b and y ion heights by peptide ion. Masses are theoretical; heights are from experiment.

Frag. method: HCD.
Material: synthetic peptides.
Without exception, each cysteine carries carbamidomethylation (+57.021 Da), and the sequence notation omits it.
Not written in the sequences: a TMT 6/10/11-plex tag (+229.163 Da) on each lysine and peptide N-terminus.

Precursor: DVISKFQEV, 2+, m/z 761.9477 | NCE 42
118.086 [2.0] (y1)
345.197 [100.0] (b1)
444.266 [67.0] (b2)
501.323 [18.0] (b5(2+))
557.350 [42.0] (b3)
574.858 [11.0] (b6(2+))
638.887 [15.0] (b7(2+))
644.382 [20.0] (b4)
703.408 [6.0] (b8(2+))
879.514 [5.0] (y5)
966.546 [13.0] (y6)
1079.630 [6.0] (y7)
1178.698 [4.0] (y8)

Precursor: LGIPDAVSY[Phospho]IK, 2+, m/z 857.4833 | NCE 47
343.254 [37.0] (b1)
376.276 [28.0] (y1)
400.276 [100.0] (b2)
489.360 [10.0] (y2)
513.360 [22.0] (b3)
725.440 [12.0] (b5)
732.389 [2.0] (y3)
796.477 [4.0] (b6)
819.422 [5.0] (y4)
895.545 [1.0] (b7)
989.527 [1.0] (y6)

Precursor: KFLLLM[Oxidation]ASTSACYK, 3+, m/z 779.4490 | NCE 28
350.189 [10.0] (y3(2+))
376.276 [63.0] (y1)
424.294 [30.0] (b3(2+))
480.836 [60.0] (b4(2+))
537.378 [86.0] (b5(2+))
539.339 [41.0] (y2)
610.896 [76.0] (b6(2+))
646.414 [68.0] (b7(2+))
688.841 [5.0] (y10(2+))
689.930 [57.0] (b8(2+))
699.370 [59.0] (y3)
740.454 [32.0] (b9(2+))
770.407 [100.0] (y4)
783.970 [31.0] (b10(2+))
819.489 [20.0] (b11(2+))
857.439 [68.0] (y5)
899.504 [12.0] (b12(2+))
958.487 [30.0] (y6)
960.665 [12.0] (b4)
1045.519 [32.0] (y7)
1073.749 [9.0] (b5)
1116.556 [22.0] (y8)
1263.591 [10.0] (y9)

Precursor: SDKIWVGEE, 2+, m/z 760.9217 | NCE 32
148.060 [4.0] (y1)
277.103 [1.0] (y2)
317.202 [4.0] (b1)
334.124 [2.0] (y3)
432.229 [26.0] (b2)
433.193 [2.0] (y4)
451.789 [33.0] (b4(2+))
544.829 [100.0] (b5(2+))
594.363 [83.0] (b6(2+))
619.272 [2.0] (y5)
622.874 [28.0] (b7(2+))
687.395 [56.0] (b8(2+))
789.487 [6.0] (b3)
902.571 [10.0] (b4)
1088.651 [8.0] (b5)
1089.614 [15.0] (y7)
1187.719 [3.0] (b6)
1204.641 [3.0] (y8)
1244.740 [2.0] (b7)

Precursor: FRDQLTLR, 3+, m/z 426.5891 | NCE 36
175.119 [25.0] (y1)
267.173 [30.0] (b2(2+))
288.203 [7.0] (y2)
324.687 [100.0] (b3(2+))
377.239 [8.0] (b1)
388.716 [5.0] (b4(2+))
389.251 [8.0] (y3)
445.258 [2.0] (b5(2+))
495.782 [3.0] (b6(2+))
502.335 [8.0] (y4)
533.340 [1.0] (b2)
630.393 [53.0] (y5)
648.367 [3.0] (b3)
745.420 [2.0] (y6)